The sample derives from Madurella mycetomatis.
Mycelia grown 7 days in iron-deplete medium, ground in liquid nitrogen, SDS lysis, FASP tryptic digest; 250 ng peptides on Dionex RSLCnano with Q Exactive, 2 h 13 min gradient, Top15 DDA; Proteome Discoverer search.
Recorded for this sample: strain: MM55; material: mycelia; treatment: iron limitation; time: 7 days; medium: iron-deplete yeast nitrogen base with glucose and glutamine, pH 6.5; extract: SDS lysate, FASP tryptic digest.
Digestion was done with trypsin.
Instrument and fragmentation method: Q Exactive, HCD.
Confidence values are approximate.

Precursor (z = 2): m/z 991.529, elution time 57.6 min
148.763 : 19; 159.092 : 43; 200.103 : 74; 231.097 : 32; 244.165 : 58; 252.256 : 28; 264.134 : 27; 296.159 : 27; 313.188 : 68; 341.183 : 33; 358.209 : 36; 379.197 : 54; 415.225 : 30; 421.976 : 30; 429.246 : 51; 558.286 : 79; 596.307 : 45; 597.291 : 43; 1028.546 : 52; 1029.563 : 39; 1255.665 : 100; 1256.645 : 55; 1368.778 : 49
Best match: QALTEALGGLTAAQVEANPK
Posterior probability: 0.90
PTMs: none
Formula: C85H144N24O30
Calculated mass: 1981.0480 Da
Bonds covered: 8 of 19
Protein: Glycylpeptide N-tetradecanoyltransferase (MMYC01_202562, A0A175W597)
Measured neutral mass: 1981.043 Da
Order not shown by the fragments: Q1-A2, T4-L7, G8-L10, T11-V15, P19-K20
Identified fragments: b2 at 200.103, internal-TE at 231.097, y2 at 244.165, b3-17 at 296.159, b3 at 313.188, y3-17 at 341.183, y3 at 358.209, y4 at 429.246, y5 at 558.286, b6-18 at 596.307, b6-17 at 597.291, y10 at 1028.546, y13 at 1255.665